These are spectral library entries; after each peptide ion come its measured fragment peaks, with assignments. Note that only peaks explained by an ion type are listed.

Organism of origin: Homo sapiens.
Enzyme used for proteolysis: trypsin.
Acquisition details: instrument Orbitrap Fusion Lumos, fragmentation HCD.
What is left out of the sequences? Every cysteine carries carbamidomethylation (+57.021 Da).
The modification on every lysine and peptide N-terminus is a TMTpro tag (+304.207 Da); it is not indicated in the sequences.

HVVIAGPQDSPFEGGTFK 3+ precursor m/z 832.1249
picco 110.0713 int. 0.20 <immonium H>
picco 217.1333 int. 0.23 <internal-PF-28>
picco 226.1183 int. 0.13 <internal-PQ>
picco 245.1283 int. 0.19 <internal-PF>
picco 271.1747 int. 0.16 <b2^2+>
picco 305.2142 int. 0.20 <whole tag>
picco 320.7087 int. 0.35 <b3^2+>
picco 341.1453 int. 0.22 <internal-PQD>
picco 374.1704 int. 0.17 <internal-PFE>
picco 377.2513 int. 0.17 <b4^2+>
picco 398.1663 int. 0.15 <internal-GPQD>
picco 428.1775 int. 0.15 <internal-PQDS>
picco 431.1934 int. 0.09 <internal-PFEG>
picco 441.2799 int. 0.16 <b6^2+>
picco 442.2735 int. 0.48 <b1>
picco 451.3202 int. 0.63 <y1>
picco 513.3462 int. 0.10 <a2>
picco 541.3420 int. 0.68 <b2>
picco 593.8259 int. 0.17 <y8^2+>
picco 598.3890 int. 0.63 <y2>
picco 611.3491 int. 0.22 <b9^2+>
picco 628.3385 int. 0.10 <y9-18^2+>
picco 640.4105 int. 0.99 <b3>
picco 645.8605 int. 0.25 <b10-18^2+>
picco 654.8636 int. 0.19 <b10^2+>
picco 699.4359 int. 0.28 <y3>
picco 725.5007 int. 0.12 <a4>
picco 753.4946 int. 0.88 <b4>
picco 756.4575 int. 0.35 <y4>
picco 795.4689 int. 0.11 <y5-18>
picco 813.4792 int. 1.00 <y5>
picco 824.5317 int. 0.89 <b5>
picco 881.5527 int. 0.64 <b6>
picco 924.5059 int. 0.15 <y6-18>
picco 942.5213 int. 0.50 <y6>
picco 1089.5890 int. 0.26 <y7>
picco 1168.6312 int. 0.15 <y8-18>
picco 1186.6415 int. 0.60 <y8>
picco 1221.6914 int. 0.18 <b9>
picco 1273.6763 int. 0.16 <y9>
picco 1290.7114 int. 0.12 <b10-18>
picco 1308.7222 int. 0.23 <b10>
picco 1388.6993 int. 0.11 <y10>
Match confidence: secure, 99%

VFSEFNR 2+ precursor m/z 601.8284
picco 120.0810 int. 0.44 <immonium F>
picco 158.0926 int. 0.13 <y1-17>
picco 175.1190 int. 0.77 <y1>
picco 272.1355 int. 0.32 <y2-17>
picco 289.1620 int. 0.08 <y2>
picco 305.2146 int. 0.26 <whole tag>
picco 346.1401 int. 0.07 <internal-FSE-18>
picco 364.1503 int. 0.09 <internal-FSE>
picco 376.2884 int. 0.24 <a1>
picco 404.2834 int. 0.59 <b1>
picco 419.2040 int. 0.20 <y3-17>
picco 436.2305 int. 0.66 <y3>
picco 551.3519 int. 0.27 <b2>
picco 565.2724 int. 0.10 <y4>
picco 592.8235 int. 0.18 <p-18^2+>
picco 593.3172 int. 0.19 <p-17^2+>
picco 620.3737 int. 0.13 <b3-18>
picco 638.3836 int. 0.28 <b3>
picco 652.3049 int. 0.16 <y5>
picco 739.4307 int. 0.15 <a4>
picco 749.4157 int. 0.13 <b4-18>
picco 767.4264 int. 1.00 <b4>
picco 782.3459 int. 0.09 <y6-17>
picco 799.3727 int. 0.62 <y6>
picco 886.4988 int. 0.09 <a5>
picco 914.4938 int. 0.27 <b5>
Match confidence: secure, 99%

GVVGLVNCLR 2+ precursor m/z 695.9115
picco 158.0926 int. 0.12 <y1-17>
picco 175.1191 int. 0.84 <y1>
picco 271.1767 int. 0.14 <y2-17>
picco 305.2148 int. 0.21 <whole tag>
picco 362.2363 int. 0.45 <b1>
picco 431.2076 int. 0.16 <y3-17>
picco 433.3100 int. 0.24 <a2>
picco 461.3051 int. 0.67 <b2>
picco 545.2502 int. 0.35 <y4-17>
picco 560.3733 int. 0.55 <b3>
picco 562.2770 int. 0.13 <y4>
picco 617.3948 int. 0.51 <b4>
picco 661.3451 int. 0.16 <y5>
picco 686.9062 int. 0.16 <p-18^2+>
picco 702.4835 int. 0.15 <a5>
picco 730.4786 int. 1.00 <b5>
picco 774.4284 int. 0.14 <y6>
picco 814.4243 int. 0.12 <y7-17>
picco 829.5467 int. 0.56 <b6>
picco 831.4501 int. 0.68 <y7>
picco 930.5181 int. 0.72 <y8>
picco 943.5889 int. 0.35 <b7>
picco 1029.5859 int. 0.31 <y9>
picco 1103.6190 int. 0.21 <b8>
Match confidence: secure, 99%